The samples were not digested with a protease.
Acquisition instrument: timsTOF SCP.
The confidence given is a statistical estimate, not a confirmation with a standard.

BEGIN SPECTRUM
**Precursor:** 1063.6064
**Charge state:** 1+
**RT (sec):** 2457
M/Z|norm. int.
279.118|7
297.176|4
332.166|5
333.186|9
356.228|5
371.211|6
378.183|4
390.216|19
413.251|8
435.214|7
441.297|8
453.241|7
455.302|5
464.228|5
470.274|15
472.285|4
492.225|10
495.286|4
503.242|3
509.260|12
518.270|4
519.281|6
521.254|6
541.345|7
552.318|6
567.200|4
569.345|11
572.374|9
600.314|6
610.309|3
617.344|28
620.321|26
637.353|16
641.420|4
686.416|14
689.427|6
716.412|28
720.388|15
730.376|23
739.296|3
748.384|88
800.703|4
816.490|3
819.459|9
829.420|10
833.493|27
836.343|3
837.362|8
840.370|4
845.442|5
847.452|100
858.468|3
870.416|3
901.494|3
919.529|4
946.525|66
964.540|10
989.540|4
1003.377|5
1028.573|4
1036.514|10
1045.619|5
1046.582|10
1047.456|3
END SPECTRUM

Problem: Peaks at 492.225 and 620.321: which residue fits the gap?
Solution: The distance between the peaks is 128.096, which fits the residue mass of lysine (K), 128.095.

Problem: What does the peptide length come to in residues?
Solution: Its length is 10 residues.

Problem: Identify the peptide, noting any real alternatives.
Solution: VMFGGKQVVV [almost certain, 99%]

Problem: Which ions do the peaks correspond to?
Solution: 279.118 MF internal, 356.228 KQV internal, 371.211 GGKQ internal, 378.183 b3, 390.216 FGGK internal, 413.251 GKQV internal, 435.214 b4, 455.302 KQVV internal, 464.228 a5, 492.225 b5, 572.374 y5, 620.321 b6, 686.416 y7, 720.388 a7, 730.376 b7-H2O, 748.384 b7, 816.490 y8-NH3, 819.459 a8, 829.420 b8-H2O, 833.493 y8, 847.452 b8, 946.525 b9, 964.540 y9, 1045.619 precursor-H2O, 1046.582 precursor-NH3

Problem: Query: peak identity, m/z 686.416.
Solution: The identity of the m/z 686.416 peak is y7: the last 7 residues (GGKQVVV), charge 1+.

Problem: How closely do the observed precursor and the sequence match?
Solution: The mass error is +9.0 ppm, as the calculated m/z is 1063.5969.

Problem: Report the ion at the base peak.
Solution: The identity of the m/z 847.452 peak is b8: the first 8 residues (VMFGGKQV), charge 1+.

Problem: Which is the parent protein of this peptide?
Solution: S-adenosylhomocysteine hydrolase-like protein 1 (AHCYL1, O43865), residues 307 to 316.